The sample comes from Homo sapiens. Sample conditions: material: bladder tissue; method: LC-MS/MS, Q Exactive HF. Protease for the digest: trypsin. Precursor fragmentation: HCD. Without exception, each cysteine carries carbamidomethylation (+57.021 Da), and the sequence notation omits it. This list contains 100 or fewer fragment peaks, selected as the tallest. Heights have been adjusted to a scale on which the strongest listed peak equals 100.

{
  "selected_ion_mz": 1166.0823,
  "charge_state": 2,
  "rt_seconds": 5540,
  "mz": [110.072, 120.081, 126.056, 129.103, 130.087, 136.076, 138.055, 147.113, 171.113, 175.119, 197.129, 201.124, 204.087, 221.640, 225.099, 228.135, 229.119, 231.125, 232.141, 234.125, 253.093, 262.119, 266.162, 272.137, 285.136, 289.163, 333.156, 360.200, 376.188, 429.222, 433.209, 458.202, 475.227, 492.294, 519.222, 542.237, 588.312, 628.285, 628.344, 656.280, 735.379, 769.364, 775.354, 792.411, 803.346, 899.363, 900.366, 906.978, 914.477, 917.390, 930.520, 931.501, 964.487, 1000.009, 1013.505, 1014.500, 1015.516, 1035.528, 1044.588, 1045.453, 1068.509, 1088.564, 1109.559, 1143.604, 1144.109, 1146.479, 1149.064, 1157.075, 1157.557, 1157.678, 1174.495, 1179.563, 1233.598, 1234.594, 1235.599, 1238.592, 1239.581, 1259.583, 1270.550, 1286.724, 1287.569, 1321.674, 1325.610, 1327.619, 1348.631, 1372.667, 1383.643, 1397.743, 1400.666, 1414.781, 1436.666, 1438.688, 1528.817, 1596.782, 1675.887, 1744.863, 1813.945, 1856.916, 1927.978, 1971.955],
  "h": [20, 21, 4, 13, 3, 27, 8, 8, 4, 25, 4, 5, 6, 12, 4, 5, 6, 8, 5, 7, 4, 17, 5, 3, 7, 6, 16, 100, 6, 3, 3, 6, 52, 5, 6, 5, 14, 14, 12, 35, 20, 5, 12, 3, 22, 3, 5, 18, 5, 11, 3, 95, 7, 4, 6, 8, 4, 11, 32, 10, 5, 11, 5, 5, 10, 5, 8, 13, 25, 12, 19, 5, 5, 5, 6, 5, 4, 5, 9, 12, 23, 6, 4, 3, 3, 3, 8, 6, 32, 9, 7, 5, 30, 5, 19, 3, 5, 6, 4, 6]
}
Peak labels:
175.12: y1
289.16: y2
360.20: y3
475.23: y4
588.31: y5
735.38: y6
931.50: y8
1044.59: y9
1157.68: y10
1286.72: y11
1414.78: y12
1528.82: y13
1675.89: y14
906.98: y15++
1927.98: y16
964.49: y16++
1000.01: y17++
1035.53: y18++
262.12: b2
333.16: b3
519.22: b5
656.28: b6
803.35: b7
917.39: b8
1045.45: b9
1174.50: b10
1287.57: b11
1400.67: b12
1596.78: b14
1971.96: b17
272.14: y2-NH3
458.20: y4-NH3
914.48: y8-NH3
1397.74: y12-NH3
900.37: b8-NH3
1270.55: b11-NH3
1383.64: b12-NH3
234.13: a2
628.29: a6
775.35: a7
1259.58: a11
1372.67: a12
1157.08: precursor-H2O++
197.13: internal-PV
201.12: internal-LN(+0.98)-CO
225.10: internal-DH-CO
229.12: internal-LN(+0.98)
253.09: internal-DH
285.14: internal-HF
376.19: internal-FLN(+0.98)
110.07: imm H
120.08: imm F
Candidates:
1. NFAADHFNQEILPVFLN(+0.98)ANR (prob. 99%)
Modifications: deamidation on N17
Precursor error: +2.4 ppm
Explained intensity: 73%
Bonds covered: 17 of 19
Observed mass: 2330.150 Da